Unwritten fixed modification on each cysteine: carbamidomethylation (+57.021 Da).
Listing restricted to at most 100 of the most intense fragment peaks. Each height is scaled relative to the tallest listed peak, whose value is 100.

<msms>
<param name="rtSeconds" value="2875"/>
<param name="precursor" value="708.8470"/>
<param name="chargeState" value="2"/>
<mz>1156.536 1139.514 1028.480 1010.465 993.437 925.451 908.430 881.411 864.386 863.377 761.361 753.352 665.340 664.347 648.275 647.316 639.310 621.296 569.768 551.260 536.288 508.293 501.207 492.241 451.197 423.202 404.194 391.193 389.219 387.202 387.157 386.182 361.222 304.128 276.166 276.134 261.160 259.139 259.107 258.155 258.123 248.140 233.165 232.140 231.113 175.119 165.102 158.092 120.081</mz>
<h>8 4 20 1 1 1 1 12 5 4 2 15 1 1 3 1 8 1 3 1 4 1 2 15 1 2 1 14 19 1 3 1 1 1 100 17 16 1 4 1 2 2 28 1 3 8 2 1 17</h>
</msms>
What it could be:
  IFQFQNFTN[Deamidated]TR	confident
Taxon: Homo sapiens; Measured neutral mass: 1415.679 Da; Order not fixed by the main ion series: I1-F2
Peak assignments:
m/z 276.166: y2
m/z 233.165: a2
m/z 1028.480: y8
m/z 389.219: b3
m/z 120.081: imm F
m/z 276.134: FQ internal
m/z 261.160: b2
m/z 492.241: y4
m/z 753.352: y6
m/z 391.193: y3
m/z 881.411: y7
m/z 639.310: y5
m/z 1156.536: y9
m/z 175.119: y1
m/z 864.386: y7-NH3
m/z 1139.514: y9-NH3
m/z 536.288: b4
m/z 569.768: y9-H2O²⁺
m/z 248.140: FQ-CO internal
m/z 761.361: b6-NH3
m/z 423.202: FQF internal
m/z 664.347: b5
m/z 404.194: QFQ internal
m/z 508.293: a4
m/z 158.092: y1-NH3
m/z 259.139: y2-NH3
m/z 361.222: a3
m/z 647.316: b5-NH3
m/z 925.451: b7
m/z 1010.465: y8-H2O
m/z 908.430: b7-NH3
m/z 551.260: FQFQ internal
m/z 621.296: y5-H2O
m/z 258.155: y2-H2O

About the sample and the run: Species sampled: Homo sapiens. Peptides were produced with trypsin as the protease. Fragmentation mode: HCD.